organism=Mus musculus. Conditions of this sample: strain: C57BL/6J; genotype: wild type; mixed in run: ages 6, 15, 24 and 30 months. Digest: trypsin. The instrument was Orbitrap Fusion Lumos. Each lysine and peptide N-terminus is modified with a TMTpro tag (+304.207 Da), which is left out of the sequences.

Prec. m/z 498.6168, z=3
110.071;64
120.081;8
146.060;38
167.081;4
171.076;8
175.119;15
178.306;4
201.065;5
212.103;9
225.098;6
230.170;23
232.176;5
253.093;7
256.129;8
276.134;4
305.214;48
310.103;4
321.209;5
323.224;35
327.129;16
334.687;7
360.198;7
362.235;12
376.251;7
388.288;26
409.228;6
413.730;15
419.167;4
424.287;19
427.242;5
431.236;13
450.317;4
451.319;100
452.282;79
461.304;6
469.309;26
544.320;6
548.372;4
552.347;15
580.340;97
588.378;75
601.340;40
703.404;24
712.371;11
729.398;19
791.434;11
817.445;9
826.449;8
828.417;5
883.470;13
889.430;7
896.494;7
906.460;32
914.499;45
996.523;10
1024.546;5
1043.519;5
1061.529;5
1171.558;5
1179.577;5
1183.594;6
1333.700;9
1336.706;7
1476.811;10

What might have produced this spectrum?
1. FQPNDHK	0.99

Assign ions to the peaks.
imm(H)	110.071
imm(F)	120.081
internal PN	212.103
internal DH-CO	225.098
internal DH	253.093
intact tag	305.214
internal PND	327.129
y4^2+	409.228
a1	424.287
y1	451.319
b1	452.282
a2	552.347
b2	580.340
y2	588.378
y3	703.404
b4	791.434
y4	817.445
b5-NH3	889.430
y5-H2O	896.494
b5	906.460
y5	914.499
y6-H2O	1024.546
b6	1043.519

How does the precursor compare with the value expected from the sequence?
With a calculated m/z of 498.6167, the error comes to +0.1 ppm.

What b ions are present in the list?
b1, b2, b4, b5 and b6.

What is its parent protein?
Mitogen-activated protein kinase kinase kinase 4 (Map3k4, O08648), residues 1365 to 1371; it is shared, with other genes numbering 1.

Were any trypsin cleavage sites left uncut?
None were missed.